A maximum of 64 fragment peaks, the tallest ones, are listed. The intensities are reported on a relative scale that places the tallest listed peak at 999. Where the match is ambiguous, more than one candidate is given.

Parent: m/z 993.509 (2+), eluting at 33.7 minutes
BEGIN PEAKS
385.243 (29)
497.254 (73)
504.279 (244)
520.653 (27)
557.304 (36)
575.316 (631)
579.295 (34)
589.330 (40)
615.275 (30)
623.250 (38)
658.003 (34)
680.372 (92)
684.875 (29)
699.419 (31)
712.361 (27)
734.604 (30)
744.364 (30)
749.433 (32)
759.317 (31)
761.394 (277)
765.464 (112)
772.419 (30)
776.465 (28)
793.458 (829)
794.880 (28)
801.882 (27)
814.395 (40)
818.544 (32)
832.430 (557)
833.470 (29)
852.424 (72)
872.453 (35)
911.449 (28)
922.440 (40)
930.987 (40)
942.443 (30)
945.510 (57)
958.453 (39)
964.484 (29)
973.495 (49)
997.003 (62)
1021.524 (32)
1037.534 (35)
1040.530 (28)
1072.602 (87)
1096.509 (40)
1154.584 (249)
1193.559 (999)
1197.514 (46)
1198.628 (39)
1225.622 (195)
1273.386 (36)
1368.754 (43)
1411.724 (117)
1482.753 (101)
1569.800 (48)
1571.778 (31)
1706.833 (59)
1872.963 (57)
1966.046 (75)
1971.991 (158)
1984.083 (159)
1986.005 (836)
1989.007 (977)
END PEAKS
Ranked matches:
1) LAVTTHGLPC[Trioxidation]LAWASAQAK [good]
Chemical formula: C87H140N24O27S
Theoretical neutral mass: 1985.0040 Da
Intensity explained: 65%
Cleavages seen: 9 of 18
From protein: Prothrombin (F2, P00734)
Location: 225-243
Order taken from the database: L1-T4, T5-G7, S15-K19
Fragment matches:
| m/z | ion |
|---|---|
| 504.279 | y5 |
| 575.316 | y6 |
| 761.394 | y7 |
| 832.430 | y8 |
| 945.510 | y9 |
| 1096.509 | y10 |
| 1193.559 | y11 |
| 385.243 | b4 |
| 680.372 | b7 |
| 793.458 | b8 |
| 1154.584 | b11 |
| 1225.622 | b12 |
| 1411.724 | b13 |
| 1482.753 | b14 |
| 557.304 | y6-H2O |
| 744.364 | y7-NH3 |
| 911.449 | b18-H2O^2+ |
| 765.464 | a8 |
| 1986.005 | precursor |

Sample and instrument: Origin (species): Homo sapiens. The digestion used trypsin. MS/MS acquired on maXis.